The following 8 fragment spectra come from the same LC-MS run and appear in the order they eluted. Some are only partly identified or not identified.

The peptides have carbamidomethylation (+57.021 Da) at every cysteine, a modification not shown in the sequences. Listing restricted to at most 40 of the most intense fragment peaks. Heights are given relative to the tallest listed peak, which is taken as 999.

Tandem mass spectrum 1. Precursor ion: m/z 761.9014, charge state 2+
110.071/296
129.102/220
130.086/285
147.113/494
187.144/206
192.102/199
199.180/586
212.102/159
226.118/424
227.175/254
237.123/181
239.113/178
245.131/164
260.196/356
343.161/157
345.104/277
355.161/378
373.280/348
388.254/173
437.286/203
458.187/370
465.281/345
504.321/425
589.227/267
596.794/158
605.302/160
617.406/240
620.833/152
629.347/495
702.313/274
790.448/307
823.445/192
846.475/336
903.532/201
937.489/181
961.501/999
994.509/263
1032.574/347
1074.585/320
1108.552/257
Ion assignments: 147.113 [y1 +K], 388.254 [y3 +LQ], 790.448 [y7], 903.532 [y8 +I], 1032.574 [y9 +E], 629.347 [y11^2 +PQ], 129.102 [y1-18], 130.086 [y1-17], 620.833 [y11-17^2], 237.123 [a2], 355.161 [int PQE]
Assignment: YTPQEISAMILQK picked at isotope +1 - confident
Modified residues: none
Theoretical neutral mass: 1520.7909 Da
Explained intensity: 27%
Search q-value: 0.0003
Species: Segatella baroniae

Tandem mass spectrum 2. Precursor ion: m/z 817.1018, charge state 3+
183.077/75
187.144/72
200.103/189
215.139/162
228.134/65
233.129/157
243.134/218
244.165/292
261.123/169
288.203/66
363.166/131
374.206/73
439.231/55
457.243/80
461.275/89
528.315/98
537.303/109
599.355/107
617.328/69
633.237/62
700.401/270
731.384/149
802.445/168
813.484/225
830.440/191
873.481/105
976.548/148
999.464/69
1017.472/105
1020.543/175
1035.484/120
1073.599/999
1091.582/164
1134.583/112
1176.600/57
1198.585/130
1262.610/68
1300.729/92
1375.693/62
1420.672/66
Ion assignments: 244.165 [y2 +PK], 528.315 [y6], 599.355 [y7 +A], 700.401 [y8 +T], 813.484 [y9 +I], 976.548 [y10 +Y], 1073.599 [y11 +P], 537.303 [y11^2], 1300.729 [y13 +NL], 243.134 [b2 +IE], 1035.484 [b10], 1262.610 [b12 +IN], 1375.693 [b13 +L], 1017.472 [b10-18], 215.139 [a2], 200.103 [int AAG], 228.134 [int IN], 233.129 [int PY-28], 261.123 [int PY], 374.206 [int LPY], 617.328 [int PYITAA]
Assignment: IELSSSTSTEINLPYITAAGGVPK picked at isotope +1 - probable
Modified residues: none
Theoretical neutral mass: 2447.2795 Da
Explained intensity: 65%
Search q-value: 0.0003
Species: Segatella baroniae

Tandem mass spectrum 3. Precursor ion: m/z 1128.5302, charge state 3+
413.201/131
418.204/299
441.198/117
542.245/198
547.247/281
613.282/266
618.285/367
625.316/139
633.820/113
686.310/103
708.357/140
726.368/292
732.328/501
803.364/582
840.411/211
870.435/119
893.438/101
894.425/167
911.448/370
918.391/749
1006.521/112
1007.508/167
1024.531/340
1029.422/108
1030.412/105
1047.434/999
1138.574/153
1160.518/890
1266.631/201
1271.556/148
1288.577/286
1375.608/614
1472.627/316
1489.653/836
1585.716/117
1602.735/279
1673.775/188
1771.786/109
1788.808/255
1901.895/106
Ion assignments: 418.204 [y3 +NER], 547.247 [y4 +E], 618.285 [y5 +A], 732.328 [y6 +N], 803.364 [y7 +A], 918.391 [y8 +D], 1047.434 [y9 +E], 1160.518 [y10 +L], 1288.577 [y11 +Q], 1375.608 [y12 +S], 1489.653 [y13 +N], 1602.735 [y14 +L], 1673.775 [y15 +A], 1788.808 [y16 +D], 1901.895 [y17 +L], 413.201 [b4], 542.245 [b5 +E], 613.282 [b6 +A], 726.368 [b7 +L], 840.411 [b8 +N], 911.448 [b9 +A], 1024.531 [b10 +L], 1138.574 [b11 +N], 1266.631 [b12 +Q], 1029.422 [y9-18], 1030.412 [y9-17], 1271.556 [y11-17], 1472.627 [y13-17], 1585.716 [y14-17], 1771.786 [y16-17], 708.357 [b7-18], 893.438 [b9-18], 894.425 [b9-17], 1006.521 [b10-18], 1007.508 [b10-17], 441.198 [int PDVE], 625.316 [int PDVEAL]
Assignment: TPDVEALNALNQSQLDALNSQLEDANAENER picked at isotope +1 - possible or TPDVEALNALNQSQ[Deamidated]LDALNSQLEDANAENER - possible
Either deamidation, or the instrument picked a heavier isotope.
Species: Segatella baroniae

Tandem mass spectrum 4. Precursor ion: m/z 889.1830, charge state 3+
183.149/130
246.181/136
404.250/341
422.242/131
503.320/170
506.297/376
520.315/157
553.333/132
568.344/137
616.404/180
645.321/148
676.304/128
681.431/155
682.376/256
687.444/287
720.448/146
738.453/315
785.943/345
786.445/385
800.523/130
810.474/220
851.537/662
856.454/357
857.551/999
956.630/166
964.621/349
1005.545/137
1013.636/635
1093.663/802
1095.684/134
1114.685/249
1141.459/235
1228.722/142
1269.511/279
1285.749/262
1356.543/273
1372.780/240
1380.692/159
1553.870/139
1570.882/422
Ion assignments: 246.181 [y2 +VK], 404.250 [y4 +SA], 503.320 [y5 +V], 616.404 [y6 +L], 687.444 [y7 +A], 800.523 [y8 +L], 857.551 [y9 +G], 1013.636 [y11 +GV], 1114.685 [y12 +T], 1228.722 [y13 +N], 1285.749 [y14 +G], 1372.780 [y15 +S], 1570.882 [y17 +PT], 785.943 [y17^2], 738.453 [b8], 851.537 [b9 +I], 964.621 [b10 +I], 1093.663 [b11 +E], 720.448 [b8-18], 553.333 [int PGATII], 786.445 [y17^2 13C]
Assignment: GLLKPGATIIEPTSGNTGVGLALVSAVK picked at isotope +2 - confident
Modified residues: none
Theoretical neutral mass: 2662.5269 Da
Explained intensity: 66%
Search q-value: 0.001
Species: Segatella baroniae

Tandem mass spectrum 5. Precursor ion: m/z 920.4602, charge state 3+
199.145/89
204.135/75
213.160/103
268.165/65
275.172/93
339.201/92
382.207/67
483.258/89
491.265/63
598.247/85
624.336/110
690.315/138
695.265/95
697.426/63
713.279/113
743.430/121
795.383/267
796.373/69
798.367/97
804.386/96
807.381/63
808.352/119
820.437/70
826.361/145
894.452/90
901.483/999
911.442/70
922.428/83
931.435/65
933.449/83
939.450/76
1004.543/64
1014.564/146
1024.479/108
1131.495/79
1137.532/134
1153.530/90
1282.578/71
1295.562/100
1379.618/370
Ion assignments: 204.135 [y2 +GK], 275.172 [y3 +A], 1024.479 [y9], 1153.530 [y10 +E], 1379.618 [y12 +PE], 690.315 [y12^2], 931.435 [y17^2], 199.145 [b2 +VV], 697.426 [b8], 922.428 [y17-18^2], 268.165 [int PLG], 382.207 [int PLGN], 483.258 [int PLGNT]
Assignment: VVVTGLGAVTPLGNTPEETWESM[Oxidation]VAGK picked at isotope +1 - possible or VVVTGLGAVTPLGNTPEETW[Oxidation]ESMVAGK picked at isotope +1 - unlikely or VVVTGLGAVTPLGN[Deamidated]TPEETWESM[Oxidation]VAGK - unlikely
Species: Segatella baroniae

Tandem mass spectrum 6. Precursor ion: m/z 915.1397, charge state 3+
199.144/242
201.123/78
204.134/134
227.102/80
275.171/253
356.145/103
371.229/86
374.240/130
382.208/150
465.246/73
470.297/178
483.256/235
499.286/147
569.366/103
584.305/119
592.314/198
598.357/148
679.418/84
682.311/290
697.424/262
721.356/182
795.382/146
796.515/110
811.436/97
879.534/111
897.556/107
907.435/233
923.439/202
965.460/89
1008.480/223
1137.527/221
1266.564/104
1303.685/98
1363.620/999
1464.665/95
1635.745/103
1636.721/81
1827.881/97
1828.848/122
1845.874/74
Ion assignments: 204.134 [y2 +GK], 275.171 [y3 +A], 374.240 [y4 +V], 592.314 [y6 +SM], 721.356 [y7 +E], 907.435 [y8 +W], 1008.480 [y9 +T], 1137.527 [y10 +E], 1266.564 [y11 +E], 1363.620 [y12 +P], 682.311 [y12^2], 1464.665 [y13 +T], 1635.745 [y15 +GN], 1845.874 [y17 +PL], 923.439 [y17^2], 199.144 [b2 +VV], 569.366 [b6], 697.424 [b8 +GA], 1828.848 [y17-17], 679.418 [b8-18], 879.534 [b10-18], 201.123 [int VT], 227.102 [int PE], 356.145 [int PEE], 371.229 [int VTGL], 382.208 [int PLGN], 483.256 [int PLGNT]
Assignment: VVVTGLGAVTPLGNTPEETWESMVAGK picked at isotope +1 - confident
Modified residues: none
Theoretical neutral mass: 2741.3946 Da
Explained intensity: 77%
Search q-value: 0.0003
Species: Segatella baroniae

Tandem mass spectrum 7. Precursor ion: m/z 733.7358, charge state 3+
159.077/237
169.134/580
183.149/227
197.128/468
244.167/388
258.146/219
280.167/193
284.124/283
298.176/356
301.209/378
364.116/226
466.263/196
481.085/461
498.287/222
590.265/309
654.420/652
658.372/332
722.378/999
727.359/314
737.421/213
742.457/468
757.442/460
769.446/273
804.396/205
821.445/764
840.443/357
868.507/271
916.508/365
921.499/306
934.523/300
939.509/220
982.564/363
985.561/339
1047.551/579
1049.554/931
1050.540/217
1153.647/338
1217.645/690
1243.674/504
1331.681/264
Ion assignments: 244.167 [y2 +PK], 654.420 [y6], 769.446 [y7 +D], 916.508 [y8 +F], 727.359 [b6], 840.443 [b7 +L], 939.509 [b8 +V], 466.263 [b4-17], 921.499 [b8-18]
Assignment: QQLIDELVPVM[Oxidation]FDPTVLPK picked at isotope +1 - possible or QQLIDELVP[Oxidation]VMFDPTVLPK picked at isotope +1 - possible
The site of the modification is ambiguous.
Species: Segatella baroniae

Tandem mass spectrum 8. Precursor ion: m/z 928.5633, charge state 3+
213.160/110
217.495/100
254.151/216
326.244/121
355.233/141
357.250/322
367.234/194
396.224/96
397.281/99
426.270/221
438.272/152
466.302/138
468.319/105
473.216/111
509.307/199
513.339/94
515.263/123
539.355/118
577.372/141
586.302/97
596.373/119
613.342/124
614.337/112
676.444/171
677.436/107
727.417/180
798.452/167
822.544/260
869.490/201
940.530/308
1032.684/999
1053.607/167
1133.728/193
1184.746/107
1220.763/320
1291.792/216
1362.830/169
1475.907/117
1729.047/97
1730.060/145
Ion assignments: 357.250 [y3 +PIK], 513.339 [y5 +GV], 822.544 [y8 +PVI], 1032.684 [y10 +PL], 1133.728 [y11 +T], 1220.763 [y12 +S], 1291.792 [y13 +A], 1362.830 [y14 +A], 1475.907 [y15 +I], 1729.047 [y18 +PGV], 213.160 [b2 +VI], 326.244 [b3 +I], 397.281 [b4 +A], 468.319 [b5 +A], 539.355 [b6 +A], 596.373 [b7 +G], 727.417 [b8 +M], 798.452 [b9 +A], 869.490 [b10 +A], 940.530 [b11 +A], 1053.607 [b12 +L], 254.151 [int PGV], 355.233 [int VIAA], 367.234 [int LPGV], 438.272 [int PGVIA], 466.302 [int PVIGV], 509.307 [int PGVIAA], 577.372 [int PLPVIG], 1730.060 [y18 13C]
Assignment: VIIAAAGMAAALPGVIAASTPLPVIGVPIK picked at isotope +2 - confident
Modified residues: none
Theoretical neutral mass: 2780.6602 Da
Explained intensity: 81%
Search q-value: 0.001
Species: Segatella baroniae

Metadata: The sample was obtained from Segatella baroniae B14. Sample conditions: strain: B14; material: cells; medium: M2-B. The proteins had been digested by trypsin. Instrument: Q Exactive HF; fragmentation: HCD.